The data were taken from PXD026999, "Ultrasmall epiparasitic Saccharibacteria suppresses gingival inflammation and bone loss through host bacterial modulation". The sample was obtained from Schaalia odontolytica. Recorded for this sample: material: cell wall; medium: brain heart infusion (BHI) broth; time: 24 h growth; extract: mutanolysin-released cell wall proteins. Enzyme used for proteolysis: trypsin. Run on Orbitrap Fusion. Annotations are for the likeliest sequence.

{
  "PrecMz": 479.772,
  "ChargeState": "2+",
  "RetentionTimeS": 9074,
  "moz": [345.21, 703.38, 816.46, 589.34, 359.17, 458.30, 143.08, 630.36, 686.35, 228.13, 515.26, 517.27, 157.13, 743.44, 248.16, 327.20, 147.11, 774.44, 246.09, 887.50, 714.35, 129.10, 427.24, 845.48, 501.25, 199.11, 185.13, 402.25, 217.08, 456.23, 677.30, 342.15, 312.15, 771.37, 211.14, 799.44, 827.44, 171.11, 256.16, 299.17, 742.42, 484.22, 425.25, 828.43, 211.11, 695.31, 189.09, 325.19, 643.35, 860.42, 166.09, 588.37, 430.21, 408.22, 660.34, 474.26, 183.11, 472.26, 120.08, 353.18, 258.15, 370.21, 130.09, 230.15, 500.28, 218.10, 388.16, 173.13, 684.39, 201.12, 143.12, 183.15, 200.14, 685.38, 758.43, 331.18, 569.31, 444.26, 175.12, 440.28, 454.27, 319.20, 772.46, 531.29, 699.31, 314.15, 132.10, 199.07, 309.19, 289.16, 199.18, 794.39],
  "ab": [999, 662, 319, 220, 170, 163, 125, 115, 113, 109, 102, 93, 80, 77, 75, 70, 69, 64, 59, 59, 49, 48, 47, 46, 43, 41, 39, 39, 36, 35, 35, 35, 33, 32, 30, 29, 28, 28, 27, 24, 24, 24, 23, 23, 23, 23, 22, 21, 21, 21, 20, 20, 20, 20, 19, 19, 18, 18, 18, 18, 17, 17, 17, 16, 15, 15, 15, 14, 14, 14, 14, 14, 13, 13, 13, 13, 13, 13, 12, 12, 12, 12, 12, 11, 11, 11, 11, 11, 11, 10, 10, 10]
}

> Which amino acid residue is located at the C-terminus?
Lysine, written K.

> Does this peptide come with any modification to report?
No modification to report.

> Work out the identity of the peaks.
147.11 (y1), 248.16 (y2), 345.21 (y3), 458.30 (y4), 589.34 (y5), 703.38 (y6), 816.46 (y7), 887.50 (y8), 143.08 (b2), 256.16 (b3), 370.21 (b4), 501.25 (b5), 129.10 (y1-18), 130.09 (y1-17), 230.15 (y2-18), 327.20 (y3-18), 440.28 (y4-18), 686.35 (y6-17), 799.44 (y7-17), 353.18 (b4-17), 484.22 (b5-17), 157.13 (AL-28 internal), 171.11 (PT-28 internal), 183.15 (IP-28 internal), 185.13 (AL internal), 199.11 (PT internal), 200.14 (LN-28 internal), 211.14 (IP internal), 218.10 (NM-28 internal), 228.13 (LN internal), 246.09 (NM internal), 299.17 (ALN internal), 359.17 (LNM internal), 430.21 (ALNM internal), 456.23 (NMIP internal), 472.26 (LNMI internal)

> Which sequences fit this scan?
AALNMIPTK - 99%

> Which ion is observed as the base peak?
The ion y3 accounts for m/z 345.21: the last 3 residues (PTK), charge 1+.

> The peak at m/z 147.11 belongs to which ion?
The peak at m/z 147.11 comes from y1, that is, the last residue (K), charge 1+.

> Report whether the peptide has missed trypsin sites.
None were missed.

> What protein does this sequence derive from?
Glyceraldehyde-3-phosphate dehydrogenase (gap, A0A6N2TMD8), residues 202 to 210 (not unique: other genes encoding it, 1).